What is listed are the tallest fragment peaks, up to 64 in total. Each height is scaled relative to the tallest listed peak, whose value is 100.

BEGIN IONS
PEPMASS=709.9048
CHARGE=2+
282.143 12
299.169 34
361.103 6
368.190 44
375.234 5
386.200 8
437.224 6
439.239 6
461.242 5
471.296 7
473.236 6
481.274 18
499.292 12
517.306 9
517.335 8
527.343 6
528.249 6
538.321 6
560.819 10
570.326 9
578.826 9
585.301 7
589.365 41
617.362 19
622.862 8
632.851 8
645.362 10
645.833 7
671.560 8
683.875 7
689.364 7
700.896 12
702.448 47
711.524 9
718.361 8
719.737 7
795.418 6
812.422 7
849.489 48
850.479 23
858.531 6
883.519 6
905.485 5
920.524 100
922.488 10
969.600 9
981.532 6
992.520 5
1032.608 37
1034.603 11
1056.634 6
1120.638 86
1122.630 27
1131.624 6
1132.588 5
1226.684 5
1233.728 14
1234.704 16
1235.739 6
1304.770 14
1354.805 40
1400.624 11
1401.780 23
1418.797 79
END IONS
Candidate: NALSLAM[Oxidation]LK[hydroxyisobutyryl]SLR
ID confidence: fairly confident
Lower-ranked matches: n/a
Modifications: oxidation on M7 and hydroxyisobutyrylation on K9
Elemental formula: C61H111N17O19S
Calculated monoisotopic mass: 1417.7963 Da
Mass error: -0.9 ppm
Backbone bonds with an ion: 11 of 11
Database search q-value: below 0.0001
Order not fixed by the main ion series: none
Peak labels:
ion	m/z
y3	375.234
y4	589.365
y5	702.448
y6	849.489
y7	920.524
y8²⁺	517.306
y9	1120.638
y9²⁺	560.819
y10	1233.728
y10²⁺	617.362
y11	1304.770
b3	299.169
b4	386.200
b5	499.292
b6	570.326
b10	1131.624
b11²⁺	622.862
y9-CH4SO	1056.634
b3-NH3	282.143
b4-H2O	368.190
b5-H2O	481.274
b8-H2O	812.422
b11-H2O	1226.684
a5	471.296
p-H2O²⁺	700.896
p	1418.797

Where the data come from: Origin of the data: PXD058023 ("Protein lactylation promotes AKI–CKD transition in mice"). The origin of the sample is Mus musculus. Sample conditions: material: kidney. Enzymatic digestion was performed using trypsin. Tandem mass spectra were obtained on timsTOF Pro. Fragment m/z values are singly charged equivalents where a charge could be assigned, and as recorded otherwise.